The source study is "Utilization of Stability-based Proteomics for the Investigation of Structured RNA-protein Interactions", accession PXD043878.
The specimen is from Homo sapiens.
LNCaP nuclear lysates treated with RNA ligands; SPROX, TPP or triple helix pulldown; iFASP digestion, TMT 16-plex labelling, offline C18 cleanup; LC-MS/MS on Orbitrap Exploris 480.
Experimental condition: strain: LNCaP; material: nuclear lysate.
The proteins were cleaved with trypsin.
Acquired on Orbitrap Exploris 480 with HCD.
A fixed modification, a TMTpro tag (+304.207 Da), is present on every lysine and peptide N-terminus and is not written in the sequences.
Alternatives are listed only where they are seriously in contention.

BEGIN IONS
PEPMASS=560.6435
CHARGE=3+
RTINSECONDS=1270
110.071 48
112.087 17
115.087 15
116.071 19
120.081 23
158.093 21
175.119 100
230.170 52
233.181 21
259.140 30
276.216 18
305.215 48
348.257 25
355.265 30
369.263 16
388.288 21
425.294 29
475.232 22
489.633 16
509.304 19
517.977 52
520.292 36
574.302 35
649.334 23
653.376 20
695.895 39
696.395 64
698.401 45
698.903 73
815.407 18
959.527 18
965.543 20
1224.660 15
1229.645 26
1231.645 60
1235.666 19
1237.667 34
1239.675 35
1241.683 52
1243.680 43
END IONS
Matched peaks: Imm-R-NH3 = 112.09, y1-NH3 = 158.09, y1 = 175.12, y2-NH3 = 259.14, tag ion = 305.22, b1++ = 369.26, y4 = 520.29, y5 = 649.33
Peptide call: KM(+15.99)M(+15.99)EIMTR
Match confidence: 99%
Modified residues: oxidation on M2 and oxidation on M3 | Share of listed intensity explained: 22% | Backbone bonds with an ion: 4 of 7 | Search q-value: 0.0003 | Residues whose order the peaks leave open: I5-T7